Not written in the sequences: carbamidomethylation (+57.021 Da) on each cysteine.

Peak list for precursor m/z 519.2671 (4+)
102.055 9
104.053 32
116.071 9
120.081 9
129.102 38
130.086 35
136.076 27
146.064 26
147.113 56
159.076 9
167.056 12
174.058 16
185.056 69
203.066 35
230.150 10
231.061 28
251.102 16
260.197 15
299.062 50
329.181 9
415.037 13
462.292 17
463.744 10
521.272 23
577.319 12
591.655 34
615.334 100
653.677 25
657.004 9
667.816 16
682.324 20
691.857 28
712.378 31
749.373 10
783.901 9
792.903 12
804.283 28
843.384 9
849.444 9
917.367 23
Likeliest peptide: DDANVVRDRDLEVDTTLK
Confidence in the match: fairly high, 90%
Other possibilities: none
PTMs: none; Calculated mass: 2073.0338 Da; Share of listed intensity explained: 44%; Bonds covered: 7 of 17; Neutral mass: 2073.039 Da
Peak assignments: y16(3+) at 615.334; y1 at 147.113; y1-H2O at 129.102; a2 at 203.066; y1-NH3 at 130.086; y15(3+) at 591.655; b2 at 231.061; y17(3+) at 653.677; y4 at 462.292; y2 at 260.197; y5 at 577.319; b13(2+) at 749.373; Imm-E at 102.055

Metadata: The material is from Homo sapiens. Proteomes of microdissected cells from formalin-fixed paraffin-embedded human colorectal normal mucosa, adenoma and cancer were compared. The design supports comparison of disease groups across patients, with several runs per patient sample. Conditions of this sample: material: colorectal tissue, microdissected cells (FFPE); clinical group: cancer. Which fragmentation method? HCD.